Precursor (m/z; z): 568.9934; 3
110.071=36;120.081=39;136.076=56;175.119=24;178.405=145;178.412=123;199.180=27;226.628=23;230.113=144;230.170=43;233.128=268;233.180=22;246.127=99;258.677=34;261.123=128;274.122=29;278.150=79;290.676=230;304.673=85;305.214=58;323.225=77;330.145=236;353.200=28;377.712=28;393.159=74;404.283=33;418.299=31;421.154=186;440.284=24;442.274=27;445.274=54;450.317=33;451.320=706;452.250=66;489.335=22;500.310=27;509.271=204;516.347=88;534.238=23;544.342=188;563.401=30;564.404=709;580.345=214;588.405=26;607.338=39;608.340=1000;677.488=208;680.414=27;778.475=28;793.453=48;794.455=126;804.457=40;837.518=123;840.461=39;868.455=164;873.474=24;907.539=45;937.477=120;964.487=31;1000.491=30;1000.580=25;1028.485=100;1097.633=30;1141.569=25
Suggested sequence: (tmtpro)-M(ox)GVPYC(cam)IIK(tmtpro) (0.99)
Mods: a TMTpro tag on the N-terminus, oxidation on M1, carbamidomethylation on C6 and a TMTpro tag on K9
Elemental formula: C65[13C]14H131N13[15N]4O19S2
Monoisotopic mass: 1703.9600 Da
Precursor error: -0.9 ppm
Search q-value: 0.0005
Protein: Large ribosomal subunit protein eL8 (RPL7A, P62424)
Residues: 177-185
Species: Homo sapiens
Order not fixed by the main ion series: none
Annotated peaks:
* 608.340 = b(3)
* 564.404 = y(2)
* 451.320 = y(1)
* 233.128 = int PY-CO
* 580.345 = a(3)
* 677.488 = y(3)
* 509.271 = b(2)
* 544.342 = b(3)-CH4SO
* 421.154 = int PYC(cam)
* 868.455 = b(5)
* 261.123 = int PY
* 837.518 = y(4)
* 1028.485 = b(6)
* 246.127 = int C(cam)I-CO
* 452.250 = b(1)
* 305.214 = tag ion
* 136.076 = immonium Y
* 445.274 = b(2)-CH4SO
* 804.457 = b(5)-CH4SO
* 840.461 = a(5)
* 964.487 = b(6)-CH4SO
* 1000.491 = a(6)
* 1097.633 = y(6)
* 274.122 = int C(cam)I
* 1141.569 = b(7)
* 1000.580 = y(5)
* 534.238 = int PYC(cam)I

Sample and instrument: Source species: Homo sapiens. Recorded for this sample: strain: HCT116; material: cell lysate; extract: soluble fraction after 48-58 °C heat gradient; multiplexed treatments: water control, O-acetyl-ADP-ribose, ADP-ribose, nicotinamide, NAD, AMP (1 mM each). For digestion, trypsin was used. Mass spectrometer: Orbitrap Fusion Lumos. Fragmentation method: HCD.